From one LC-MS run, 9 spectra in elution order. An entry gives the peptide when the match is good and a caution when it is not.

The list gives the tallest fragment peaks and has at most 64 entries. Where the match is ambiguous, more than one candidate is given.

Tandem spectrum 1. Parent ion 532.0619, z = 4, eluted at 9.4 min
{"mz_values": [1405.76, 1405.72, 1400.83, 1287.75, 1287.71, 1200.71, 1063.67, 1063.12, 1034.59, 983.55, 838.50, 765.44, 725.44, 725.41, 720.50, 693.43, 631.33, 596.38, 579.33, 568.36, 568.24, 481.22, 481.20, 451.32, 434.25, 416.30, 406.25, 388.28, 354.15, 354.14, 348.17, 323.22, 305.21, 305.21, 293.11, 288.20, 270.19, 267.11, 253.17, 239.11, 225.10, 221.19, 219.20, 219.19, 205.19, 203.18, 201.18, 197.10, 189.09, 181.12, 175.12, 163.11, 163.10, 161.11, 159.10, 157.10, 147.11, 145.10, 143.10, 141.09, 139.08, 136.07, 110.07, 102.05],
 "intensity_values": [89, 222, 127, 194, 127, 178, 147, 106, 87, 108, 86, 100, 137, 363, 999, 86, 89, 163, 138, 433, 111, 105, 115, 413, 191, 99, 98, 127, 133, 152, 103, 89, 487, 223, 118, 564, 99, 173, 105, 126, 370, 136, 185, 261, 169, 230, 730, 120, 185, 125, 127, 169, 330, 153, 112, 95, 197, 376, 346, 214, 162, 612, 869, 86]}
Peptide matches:
#1 K(itraq8)YELSHEVDLRK(itraq8) [0.45]
#2 anything else [0.55]
Annotation: 305.21 (tag ion), 451.32 (y1), 579.33 (b2-NH3), 596.38 (b2), 720.50 (y3), 725.41 (b3), 765.44 (y10^2+), 838.50 (b4), 1063.12 (precursor^2+), 1200.71 (y7), 1287.75 (y8), 1400.83 (y9), 1405.72 (b9)

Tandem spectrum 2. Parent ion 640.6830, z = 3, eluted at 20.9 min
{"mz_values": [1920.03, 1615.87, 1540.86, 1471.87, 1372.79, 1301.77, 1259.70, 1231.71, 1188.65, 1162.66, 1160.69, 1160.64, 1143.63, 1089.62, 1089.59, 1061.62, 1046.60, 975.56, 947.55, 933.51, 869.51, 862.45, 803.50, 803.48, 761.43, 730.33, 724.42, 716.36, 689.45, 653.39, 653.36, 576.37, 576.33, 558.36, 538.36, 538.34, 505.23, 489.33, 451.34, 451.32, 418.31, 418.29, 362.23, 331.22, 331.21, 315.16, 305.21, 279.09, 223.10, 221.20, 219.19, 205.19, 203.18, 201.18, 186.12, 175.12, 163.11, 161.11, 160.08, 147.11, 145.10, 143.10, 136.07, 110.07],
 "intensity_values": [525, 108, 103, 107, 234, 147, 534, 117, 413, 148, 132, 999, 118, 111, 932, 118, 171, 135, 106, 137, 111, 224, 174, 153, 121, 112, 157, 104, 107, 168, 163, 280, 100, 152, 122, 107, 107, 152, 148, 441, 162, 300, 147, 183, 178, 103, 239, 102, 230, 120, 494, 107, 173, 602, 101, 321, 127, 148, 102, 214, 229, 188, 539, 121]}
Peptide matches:
#1 (itraq8)-LASINVEN(deam)VETNRR [0.30]
#2 (itraq8)-LASINVENVETN(deam)RR [0.30]
#3 (itraq8)-LASINVENVETNRR isolated at M+1 [0.10]
#4 anything else [0.30]
Annotation, assuming the first: 175.12 (y1), 305.21 (tag ion), 331.22 (y2), 418.29 (b1), 489.33 (b2), 558.36 (b3-H2O), 576.37 (b3), 689.45 (b4), 716.36 (y12^2+), 803.50 (b5), 1920.03 (precursor)

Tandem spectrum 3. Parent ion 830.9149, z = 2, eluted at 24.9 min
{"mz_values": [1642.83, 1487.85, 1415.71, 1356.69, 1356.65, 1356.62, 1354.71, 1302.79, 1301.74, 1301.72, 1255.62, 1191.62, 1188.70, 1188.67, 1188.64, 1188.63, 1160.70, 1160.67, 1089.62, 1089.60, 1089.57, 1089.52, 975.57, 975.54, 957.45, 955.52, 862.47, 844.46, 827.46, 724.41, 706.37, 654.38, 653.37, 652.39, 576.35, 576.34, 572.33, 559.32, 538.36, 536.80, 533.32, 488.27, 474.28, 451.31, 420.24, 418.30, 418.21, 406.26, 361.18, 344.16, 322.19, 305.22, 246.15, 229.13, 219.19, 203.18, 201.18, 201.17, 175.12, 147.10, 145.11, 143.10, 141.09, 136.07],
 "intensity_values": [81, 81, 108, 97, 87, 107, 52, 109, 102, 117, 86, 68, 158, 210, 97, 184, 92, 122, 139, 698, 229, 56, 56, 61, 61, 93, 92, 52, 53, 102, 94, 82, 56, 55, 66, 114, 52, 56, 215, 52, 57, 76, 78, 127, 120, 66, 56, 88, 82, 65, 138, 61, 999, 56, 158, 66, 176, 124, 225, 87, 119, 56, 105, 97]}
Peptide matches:
#1 (itraq8)-TFTTAETMLN(deam)AR [0.99]
Modifications: an iTRAQ 8-plex tag on the N-terminus and deamidation on N10
Monoisotopic mass: 1659.8445 Da
Bond coverage: 6 of 11
Residues the ladder does not order: F2-T3, T4-E6, T7-L9
Annotation: 175.12 (y1), 229.13 (y2-NH3), 246.15 (y2), 344.16 (y3-NH3), 361.18 (y3), 406.26 (b1), 654.38 (b3), 955.52 (b6), 1255.62 (y11), 1415.71 (b10)

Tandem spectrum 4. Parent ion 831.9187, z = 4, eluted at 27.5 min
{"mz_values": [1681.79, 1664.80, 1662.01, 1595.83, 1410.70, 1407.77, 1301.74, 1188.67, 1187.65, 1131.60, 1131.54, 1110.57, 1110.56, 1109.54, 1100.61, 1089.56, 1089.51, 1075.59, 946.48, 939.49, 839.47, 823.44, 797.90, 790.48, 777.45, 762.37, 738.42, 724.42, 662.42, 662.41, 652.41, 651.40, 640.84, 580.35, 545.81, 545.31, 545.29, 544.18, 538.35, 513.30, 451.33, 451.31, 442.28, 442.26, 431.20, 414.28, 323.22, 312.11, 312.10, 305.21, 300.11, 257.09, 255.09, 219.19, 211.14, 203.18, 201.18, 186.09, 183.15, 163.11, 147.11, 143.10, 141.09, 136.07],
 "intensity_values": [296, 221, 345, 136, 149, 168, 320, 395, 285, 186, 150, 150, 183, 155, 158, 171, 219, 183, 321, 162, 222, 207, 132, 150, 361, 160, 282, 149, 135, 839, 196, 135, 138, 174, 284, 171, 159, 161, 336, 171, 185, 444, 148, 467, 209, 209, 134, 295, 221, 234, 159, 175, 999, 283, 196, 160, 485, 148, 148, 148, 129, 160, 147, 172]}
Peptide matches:
#1 (itraq8)-HPIGDN(deam)GNLGQDASPLVMGAGQIDPNK(itraq8) [0.90]
Modifications: an iTRAQ 8-plex tag on the N-terminus, deamidation on N6 and an iTRAQ 8-plex tag on K27
Monoisotopic mass: 3323.7030 Da
Bond coverage: 13 of 26
Residues the ladder does not order: P2-I3, G4-N6, G7-N8, L9-G10, Q11-D12, P15-L16, V17-A20, G21-I23, P25-N26
Annotation: 414.28 (a1), 442.26 (b1), 451.31 (y1), 640.84 (b10^2+), 652.41 (b3), 662.41 (y3), 762.37 (b12^2+), 777.45 (y4), 797.90 (b13^2+), 939.49 (b6), 946.48 (b16^2+), 1075.59 (y7), 1110.56 (b8), 1664.80 (b14-NH3), 1681.79 (b14)

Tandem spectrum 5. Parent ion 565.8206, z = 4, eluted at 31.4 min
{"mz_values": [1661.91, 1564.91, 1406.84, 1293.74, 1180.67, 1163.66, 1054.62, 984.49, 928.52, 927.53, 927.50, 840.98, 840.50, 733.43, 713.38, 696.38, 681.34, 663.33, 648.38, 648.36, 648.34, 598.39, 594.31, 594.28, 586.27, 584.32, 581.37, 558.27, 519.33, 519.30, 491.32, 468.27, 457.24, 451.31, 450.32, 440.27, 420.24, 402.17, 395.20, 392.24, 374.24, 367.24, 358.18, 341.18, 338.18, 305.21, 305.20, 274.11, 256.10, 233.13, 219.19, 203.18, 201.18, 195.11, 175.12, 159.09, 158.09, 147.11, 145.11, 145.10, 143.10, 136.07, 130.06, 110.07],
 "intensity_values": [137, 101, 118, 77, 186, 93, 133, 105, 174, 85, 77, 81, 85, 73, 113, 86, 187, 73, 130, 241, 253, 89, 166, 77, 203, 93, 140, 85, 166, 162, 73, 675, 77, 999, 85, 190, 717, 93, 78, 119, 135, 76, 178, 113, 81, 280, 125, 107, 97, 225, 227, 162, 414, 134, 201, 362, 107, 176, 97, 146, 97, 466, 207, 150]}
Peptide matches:
#1 (itraq8)-YIN(deam)GTIIPRPPPIQYGR [0.85]
#2 (itraq8)-YINGTIIPRPPPIQYGR isolated at M+1 [0.05]
Modifications: an iTRAQ 8-plex tag on the N-terminus and deamidation on N3
Monoisotopic mass: 2259.2682 Da
Bond coverage: 9 of 16
Residues the ladder does not order: G4-T5, P8-R9, P10-Q14, Y15-G16
Annotation, assuming the first: 136.07 (Y immonium), 158.09 (y1-NH3), 175.12 (y1), 395.20 (y3), 468.27 (b1), 581.37 (b2), 696.38 (b3), 927.50 (y8), 1180.67 (y10), 1293.74 (y11), 1406.84 (y12), 1564.91 (y14), 1661.91 (y15-H2O)

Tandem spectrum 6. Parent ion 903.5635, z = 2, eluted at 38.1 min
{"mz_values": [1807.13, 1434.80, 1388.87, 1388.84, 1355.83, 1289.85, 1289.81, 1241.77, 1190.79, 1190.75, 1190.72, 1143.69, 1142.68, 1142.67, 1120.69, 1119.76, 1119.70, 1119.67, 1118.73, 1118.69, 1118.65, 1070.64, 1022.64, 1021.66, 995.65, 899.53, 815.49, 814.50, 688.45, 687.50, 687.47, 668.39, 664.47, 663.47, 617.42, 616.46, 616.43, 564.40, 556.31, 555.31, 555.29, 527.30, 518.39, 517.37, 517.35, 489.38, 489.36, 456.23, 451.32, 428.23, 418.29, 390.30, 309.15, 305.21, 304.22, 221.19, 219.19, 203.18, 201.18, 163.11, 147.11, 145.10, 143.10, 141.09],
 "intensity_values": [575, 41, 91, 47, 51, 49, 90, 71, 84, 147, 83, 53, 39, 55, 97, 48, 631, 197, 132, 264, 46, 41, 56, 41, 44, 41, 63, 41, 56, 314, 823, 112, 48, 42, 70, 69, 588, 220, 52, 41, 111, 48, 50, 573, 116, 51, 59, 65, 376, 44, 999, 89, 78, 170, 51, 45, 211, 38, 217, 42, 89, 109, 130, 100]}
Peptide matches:
#1 (itraq8)-LVVAPPN(deam)FVIK(itraq8) [0.70]
#2 (itraq8)-LVVAPPNFVIK(itraq8) isolated at M+1 [0.10]
#3 anything else [0.20]
Annotation, assuming the first: 390.30 (a1), 418.29 (b1), 451.32 (y1), 489.36 (a2), 517.37 (b2), 564.40 (y2), 616.43 (b3), 663.47 (y3), 687.47 (b4), 1022.64 (y6), 1119.67 (y7), 1143.69 (b8), 1190.72 (y8), 1355.83 (b10), 1388.84 (y10)

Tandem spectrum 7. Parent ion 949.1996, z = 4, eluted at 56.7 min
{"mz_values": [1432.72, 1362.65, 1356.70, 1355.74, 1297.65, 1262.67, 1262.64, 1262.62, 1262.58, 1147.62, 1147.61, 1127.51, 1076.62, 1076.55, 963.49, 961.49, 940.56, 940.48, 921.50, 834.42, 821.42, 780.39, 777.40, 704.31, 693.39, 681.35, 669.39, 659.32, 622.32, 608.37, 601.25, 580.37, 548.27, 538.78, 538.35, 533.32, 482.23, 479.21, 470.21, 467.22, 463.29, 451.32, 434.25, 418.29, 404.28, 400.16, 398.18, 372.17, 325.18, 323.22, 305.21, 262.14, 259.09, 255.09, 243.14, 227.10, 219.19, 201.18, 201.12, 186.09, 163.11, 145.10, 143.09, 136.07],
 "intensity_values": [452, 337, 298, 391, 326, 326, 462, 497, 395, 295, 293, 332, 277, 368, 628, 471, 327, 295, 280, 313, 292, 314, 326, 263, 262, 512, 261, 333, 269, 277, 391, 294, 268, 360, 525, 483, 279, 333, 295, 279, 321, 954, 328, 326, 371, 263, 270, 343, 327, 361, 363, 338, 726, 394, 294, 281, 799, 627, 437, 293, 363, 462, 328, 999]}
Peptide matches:
#1 (itraq8)-EVEDGELADVAAVSAGNNYEVGN(deam)MIAEAMSK(itraq8) isolated at M+1 [0.30]
#2 (itraq8)-EVEDGELADVAAVSAGN(deam)NYEVGN(deam)MIAEAMSK(itraq8) [0.20]
#3 (itraq8)-EVEDGELADVAAVSAGNN(deam)YEVGN(deam)MIAEAMSK(itraq8) [0.20]
#4 (itraq8)-EVEDGELADVAAVSAGNN(deam)YEVGNMIAEAMSK(itraq8) isolated at M+1 [0.10]
#5 anything else [0.20]
Annotation, assuming the first: 305.21 (tag ion), 434.25 (b1), 451.32 (y1), 533.32 (b2), 538.35 (y2), 669.39 (y3), 777.40 (b4), 834.42 (b5), 1076.55 (b7), 1262.62 (b9), 1356.70 (y10), 1432.72 (b11)

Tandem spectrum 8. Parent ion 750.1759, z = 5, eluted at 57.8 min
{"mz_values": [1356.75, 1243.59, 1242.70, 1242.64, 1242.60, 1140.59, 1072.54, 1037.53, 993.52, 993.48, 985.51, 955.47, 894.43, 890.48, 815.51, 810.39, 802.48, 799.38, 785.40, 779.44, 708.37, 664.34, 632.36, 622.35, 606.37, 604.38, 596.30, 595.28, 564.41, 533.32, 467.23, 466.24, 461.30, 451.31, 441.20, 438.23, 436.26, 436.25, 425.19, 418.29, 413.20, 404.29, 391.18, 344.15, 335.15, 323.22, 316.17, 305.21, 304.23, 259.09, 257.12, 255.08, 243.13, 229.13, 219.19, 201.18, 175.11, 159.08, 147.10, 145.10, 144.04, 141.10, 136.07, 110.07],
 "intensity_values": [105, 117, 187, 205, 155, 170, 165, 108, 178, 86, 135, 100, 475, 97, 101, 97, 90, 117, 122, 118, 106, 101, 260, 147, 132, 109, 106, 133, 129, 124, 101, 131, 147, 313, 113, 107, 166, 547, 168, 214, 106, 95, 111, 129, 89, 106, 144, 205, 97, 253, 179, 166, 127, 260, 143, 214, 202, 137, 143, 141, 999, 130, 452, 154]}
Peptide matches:
#1 (itraq8)-MPVLGM(ox)GTSVENRPSNETLASIFVDAIEAGYR isolated at M+2 [0.50]
#2 (itraq8)-MPVLGM(ox)GTSVENRPSN(deam)ETLASIFVDAIEAGYR isolated at M+1 [0.20]
#3 (itraq8)-MPVLGM(ox)GTSVEN(deam)RPSNETLASIFVDAIEAGYR isolated at M+1 [0.20]
Annotation, assuming the first: 436.25 (b1), 466.24 (y4), 533.32 (b2), 595.28 (y5), 604.38 (a3), 632.36 (b3), 708.37 (y6), 802.48 (b5), 894.43 (y8), 993.48 (y9), 1140.59 (y10)

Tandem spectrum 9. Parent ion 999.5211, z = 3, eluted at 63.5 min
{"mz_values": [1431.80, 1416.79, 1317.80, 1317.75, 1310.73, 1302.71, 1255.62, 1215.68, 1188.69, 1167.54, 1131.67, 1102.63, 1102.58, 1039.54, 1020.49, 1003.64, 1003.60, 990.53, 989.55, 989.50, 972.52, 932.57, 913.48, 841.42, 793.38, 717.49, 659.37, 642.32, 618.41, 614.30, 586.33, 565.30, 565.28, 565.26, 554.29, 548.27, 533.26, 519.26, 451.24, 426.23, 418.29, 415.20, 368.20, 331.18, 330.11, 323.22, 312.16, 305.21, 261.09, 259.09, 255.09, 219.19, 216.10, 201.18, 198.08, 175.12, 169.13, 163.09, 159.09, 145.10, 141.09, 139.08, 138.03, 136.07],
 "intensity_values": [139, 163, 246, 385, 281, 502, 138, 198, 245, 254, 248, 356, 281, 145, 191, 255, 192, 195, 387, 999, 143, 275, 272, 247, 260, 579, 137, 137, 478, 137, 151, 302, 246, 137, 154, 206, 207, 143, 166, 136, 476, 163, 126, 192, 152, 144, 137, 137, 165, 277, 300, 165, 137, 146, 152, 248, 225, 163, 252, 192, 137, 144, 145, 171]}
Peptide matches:
#1 (itraq8)-LSLVTNAQGEVM(ox)ESLLPVLDNFER isolated at M+2 [0.99]
Modifications: an iTRAQ 8-plex tag on the N-terminus and oxidation on M12
Monoisotopic mass: 2993.5686 Da
Bond coverage: 17 of 23
Residues the ladder does not order: S2-L3, T5-N6, M12-E13, P17-V18, L19-D20, F22-E23
Annotation: 175.12 (y1), 418.29 (b1), 451.24 (y3), 565.28 (y4), 618.41 (b3), 717.49 (b4), 793.38 (y6), 932.57 (b6), 989.50 (y8), 1003.60 (b7), 1102.58 (y9), 1131.67 (b8), 1188.69 (b9), 1215.68 (y10), 1302.71 (y11), 1317.75 (b10), 1416.79 (b11)

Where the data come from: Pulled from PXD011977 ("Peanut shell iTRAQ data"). Sample from Arachis hypogaea. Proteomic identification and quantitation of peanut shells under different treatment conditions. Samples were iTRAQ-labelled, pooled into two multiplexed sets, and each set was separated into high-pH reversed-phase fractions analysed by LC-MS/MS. Sample details: run type: fraction series; material: shell; extract: high-pH reversed-phase peptide fraction; itraq channels: mixed treatment conditions. Peptides were produced with trypsin as the protease. Measured on TripleTOF 5600.